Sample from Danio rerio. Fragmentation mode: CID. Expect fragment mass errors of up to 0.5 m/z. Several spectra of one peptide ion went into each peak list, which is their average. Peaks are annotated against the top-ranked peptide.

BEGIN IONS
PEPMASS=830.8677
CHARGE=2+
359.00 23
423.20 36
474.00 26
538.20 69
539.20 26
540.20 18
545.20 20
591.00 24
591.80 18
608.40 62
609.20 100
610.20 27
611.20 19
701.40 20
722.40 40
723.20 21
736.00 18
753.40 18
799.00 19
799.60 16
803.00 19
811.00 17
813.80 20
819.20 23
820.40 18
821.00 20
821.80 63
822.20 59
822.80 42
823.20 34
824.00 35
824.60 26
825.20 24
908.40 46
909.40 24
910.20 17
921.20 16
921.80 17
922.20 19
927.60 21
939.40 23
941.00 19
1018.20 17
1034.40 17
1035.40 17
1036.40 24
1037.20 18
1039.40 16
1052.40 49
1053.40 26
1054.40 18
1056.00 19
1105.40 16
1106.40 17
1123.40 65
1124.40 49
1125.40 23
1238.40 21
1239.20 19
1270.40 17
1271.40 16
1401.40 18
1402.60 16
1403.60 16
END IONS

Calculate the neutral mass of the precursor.
1659.721 Da, calculated as (m/z − 1.00728) × 2.

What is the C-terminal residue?
Arginine, symbol R.

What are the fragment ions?
423.20,y3
609.20,y5
722.40,y6
908.40,y7
1036.40,y8
1123.40,y9
701.40,y11(2+)
753.40,b6
939.40,b7
1052.40,b8
1238.40,b10
1034.40,b8-H2O
538.20,y4 or b4
1105.40,b9-H2O or y9-H2O
1106.40,b9-NH3 or y9-NH3
821.80,p-H2O(2+)
610.20,y5+i
909.40,y7+i
1053.40,b8+i
1124.40,y9+i

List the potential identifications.
VC[Carbamidomethyl]MFSQWIADTM[Oxidation]R - 99%

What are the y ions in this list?
y3, y5, y6, y7, y8, y9 and y11.

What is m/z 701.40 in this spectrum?
It is y11(2+) at m/z 701.40: the last 11 residues (MFSQWIADTMR), charge 2+.

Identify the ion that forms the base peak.
The m/z 609.20 peak is y5, meaning the last 5 residues (ADTMR), charge 1+.